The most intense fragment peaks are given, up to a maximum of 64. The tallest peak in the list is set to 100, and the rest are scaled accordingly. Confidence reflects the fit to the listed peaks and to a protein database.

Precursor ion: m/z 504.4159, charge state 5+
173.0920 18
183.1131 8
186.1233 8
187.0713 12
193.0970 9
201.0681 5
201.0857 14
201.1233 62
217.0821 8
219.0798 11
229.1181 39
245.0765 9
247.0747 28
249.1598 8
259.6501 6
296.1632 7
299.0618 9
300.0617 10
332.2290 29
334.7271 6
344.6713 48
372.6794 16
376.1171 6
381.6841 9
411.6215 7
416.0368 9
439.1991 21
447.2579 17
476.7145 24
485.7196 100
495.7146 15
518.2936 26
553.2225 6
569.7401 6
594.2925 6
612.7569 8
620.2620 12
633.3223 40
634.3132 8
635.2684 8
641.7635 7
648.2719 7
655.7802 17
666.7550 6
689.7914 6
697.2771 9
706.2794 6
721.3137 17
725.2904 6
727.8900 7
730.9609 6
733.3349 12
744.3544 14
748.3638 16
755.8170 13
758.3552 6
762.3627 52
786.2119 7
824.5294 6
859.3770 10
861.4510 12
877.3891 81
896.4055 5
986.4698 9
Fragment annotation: 332.2290 is y3 +GKK, 447.2579 is y4 +D, 518.2936 is y5 +A, 259.6501 is y5 2+, 633.3223 is y6 +D, 762.3627 is y7 +E, 381.6841 is y7 2+, 877.3891 is y8 +D, 439.1991 is y8 2+, 697.2771 is y19 3+, 730.9609 is y20 3+ +T, 229.1181 is b2 +VE, 986.4698 is b9, 612.7569 is b11 2+ +AE(+37.95), 648.2719 is b12 2+ +A, 755.8170 is b14 2+ +TN, 744.3544 is y7-H2O, 372.6794 is y7-H2O 2+, 859.3770 is y8-H2O, 495.7146 is y9-H2O 2+, 553.2225 is y10-NH3 2+, 689.7914 is b13-H2O 2+, 201.1233 is a2, 173.0920 is internal-AT, 186.1233 is internal-GK, 187.0713 is internal-EG, 217.0821 is internal-DE-CO, 219.0798 is internal-MD-CO, 245.0765 is internal-DE, 247.0747 is internal-MD, 376.1171 is internal-MDE
Possible identities: {"VEVTKDEGQAEATNMDEDADGKK and a calcium ion in place of two protons (+37.947 Da), position not fixed by the fragments": "high"}
Precursor neutral mass: 2517.043 Da

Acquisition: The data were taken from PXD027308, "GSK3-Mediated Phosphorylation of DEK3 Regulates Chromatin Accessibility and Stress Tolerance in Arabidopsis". The sample was obtained from Arabidopsis thaliana. Recorded for this sample: material: seedling nuclei; time: 10 days old; genotype: DEK3 T313D-GFP (phospho-mimic); treatment: GFP immunoprecipitation; extract: anti-GFP pull-down of cross-linked nuclear extract. enzyme=trypsin. Run on Q Exactive, fragmented with HCD.